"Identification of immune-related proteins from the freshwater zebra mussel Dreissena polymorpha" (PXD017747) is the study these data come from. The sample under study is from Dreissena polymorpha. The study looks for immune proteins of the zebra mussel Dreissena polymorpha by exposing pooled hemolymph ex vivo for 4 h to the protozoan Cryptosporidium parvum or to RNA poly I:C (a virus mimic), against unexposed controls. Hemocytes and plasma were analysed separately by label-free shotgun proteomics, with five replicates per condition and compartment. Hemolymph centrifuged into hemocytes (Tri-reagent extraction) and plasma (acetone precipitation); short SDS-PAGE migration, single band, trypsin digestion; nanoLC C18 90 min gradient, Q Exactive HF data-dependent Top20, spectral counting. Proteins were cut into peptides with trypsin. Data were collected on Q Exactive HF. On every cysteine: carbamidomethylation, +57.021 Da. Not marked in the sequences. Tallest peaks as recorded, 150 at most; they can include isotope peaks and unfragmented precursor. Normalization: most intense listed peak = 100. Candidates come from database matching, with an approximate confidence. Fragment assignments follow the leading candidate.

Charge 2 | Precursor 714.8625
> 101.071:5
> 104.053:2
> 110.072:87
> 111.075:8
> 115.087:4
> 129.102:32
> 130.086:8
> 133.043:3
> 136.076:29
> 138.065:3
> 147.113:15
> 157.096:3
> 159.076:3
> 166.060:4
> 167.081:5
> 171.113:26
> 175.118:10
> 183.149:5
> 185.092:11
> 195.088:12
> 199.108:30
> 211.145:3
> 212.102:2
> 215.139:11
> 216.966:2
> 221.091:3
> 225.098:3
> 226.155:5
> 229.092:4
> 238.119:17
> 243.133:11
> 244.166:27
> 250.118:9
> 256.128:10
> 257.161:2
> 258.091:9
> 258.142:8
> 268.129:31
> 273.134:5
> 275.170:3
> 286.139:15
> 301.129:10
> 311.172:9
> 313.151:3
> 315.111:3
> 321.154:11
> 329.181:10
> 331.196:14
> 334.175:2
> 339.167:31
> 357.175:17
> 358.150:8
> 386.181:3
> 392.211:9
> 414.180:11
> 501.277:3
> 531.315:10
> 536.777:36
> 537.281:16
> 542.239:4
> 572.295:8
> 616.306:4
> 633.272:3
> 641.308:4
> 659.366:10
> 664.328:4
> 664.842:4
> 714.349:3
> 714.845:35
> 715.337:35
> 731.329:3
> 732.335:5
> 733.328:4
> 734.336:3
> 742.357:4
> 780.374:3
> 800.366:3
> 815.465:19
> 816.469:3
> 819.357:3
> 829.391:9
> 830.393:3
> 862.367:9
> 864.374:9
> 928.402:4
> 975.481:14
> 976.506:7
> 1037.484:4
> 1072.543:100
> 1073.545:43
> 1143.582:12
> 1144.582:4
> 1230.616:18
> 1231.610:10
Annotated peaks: 147.113 y1, 244.166 y2, 331.196 y3, 531.315 y5, 659.366 y6, 815.465 y8, 975.481 y9, 1072.543 y10, 536.777 y10++, 1143.582 y11, 572.295 y11++, 1230.616 y12, 664.328 y13++, 199.108 b2, 286.139 b3, 357.175 b4, 129.102 y1-H2O, 130.086 y1-NH3, 226.155 y2-H2O, 268.129 b3-H2O, 339.167 b4-H2O, 171.113 a2, 258.142 a3, 329.181 a4, 157.096 internal GV, 159.076 internal SA, 167.081 internal PS-H2O, 185.092 internal PS, 238.119 internal PSA-H2O, 256.128 internal PSA, 258.091 internal PC, 315.111 internal PCG, 414.180 internal PCGV, 542.239 internal PCGVQ, 641.308 internal PCGVQV, 101.071 imm Q, 133.043 imm C(cam), 537.281 y10++ M+1, 816.469 y8 M+1, 1073.545 y10 M+1, 1144.582 y11 M+1, 1231.610 y12 M+1
Assignment: TPSAPCGVQVTSPK [99%]
Precursor error: +1.8 ppm; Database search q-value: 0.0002; Taxon: Dreissena polymorpha; Measured neutral mass: 1427.710 Da